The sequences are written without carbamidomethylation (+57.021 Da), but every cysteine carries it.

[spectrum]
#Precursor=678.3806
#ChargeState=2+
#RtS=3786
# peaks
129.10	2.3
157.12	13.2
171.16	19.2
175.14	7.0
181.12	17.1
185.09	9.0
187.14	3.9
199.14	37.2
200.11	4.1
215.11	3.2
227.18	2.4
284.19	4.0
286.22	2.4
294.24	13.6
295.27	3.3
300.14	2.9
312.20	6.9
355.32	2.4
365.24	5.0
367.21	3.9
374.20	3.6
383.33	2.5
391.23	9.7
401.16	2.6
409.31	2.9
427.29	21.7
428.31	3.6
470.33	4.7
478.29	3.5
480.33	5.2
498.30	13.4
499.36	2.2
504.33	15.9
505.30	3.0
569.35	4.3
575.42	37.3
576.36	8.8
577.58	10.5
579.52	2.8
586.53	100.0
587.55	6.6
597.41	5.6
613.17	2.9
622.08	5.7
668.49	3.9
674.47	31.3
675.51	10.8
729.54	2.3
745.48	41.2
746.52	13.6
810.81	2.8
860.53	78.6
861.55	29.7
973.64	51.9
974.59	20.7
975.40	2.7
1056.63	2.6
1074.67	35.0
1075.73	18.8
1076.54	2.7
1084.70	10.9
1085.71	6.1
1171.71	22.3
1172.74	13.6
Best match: LAPTIDAVALSER 99%
Formula: C59H102N16O20
Calculated mass: 1354.7456 Da
Matched intensity: 72%
From protein: ATP-dependent metallopeptidase HflB subfamily protein (TGME49_202630, S8F993)
Species: Toxoplasma gondii
Neutral mass: 1354.747 Da
Order not fixed by the main ion series: S11-E12
Matched peaks:
157.12  a2 or y1-H2O
175.14  y1
185.09  b2
286.22  y2-H2O
355.32  a4
365.24  b4-H2O
374.20  y3-NH3
383.33  b4
391.23  y3
504.33  y4
505.30  y4 iso1
575.42  y5
576.36  y5 iso1
577.58  y11-H2O++
586.53  y11++
622.08  y12++
674.47  y6
675.51  y6 iso1
745.48  y7
746.52  y7 iso1
860.53  y8
861.55  y8 iso1
973.64  y9
974.59  y9 iso1
1056.63  y10-H2O
1074.67  y10
1075.73  y10 iso1
1171.71  y11
1172.74  y11 iso1

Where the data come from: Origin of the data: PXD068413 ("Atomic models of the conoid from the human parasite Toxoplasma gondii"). Species: Toxoplasma gondii. Isolated conoid preparation run on 12% Bis-Tris SDS-PAGE, lanes cut into three sections and pooled, in-gel trypsin digestion; 2 h gradient on C18 CSH nanocolumn, Orbitrap Eclipse OT-IT-HCD. The protein sample was treated with trypsin for digestion. Note that the instrument was Orbitrap Eclipse. Low-resolution MS/MS; allow 0.5 m/z on fragment masses.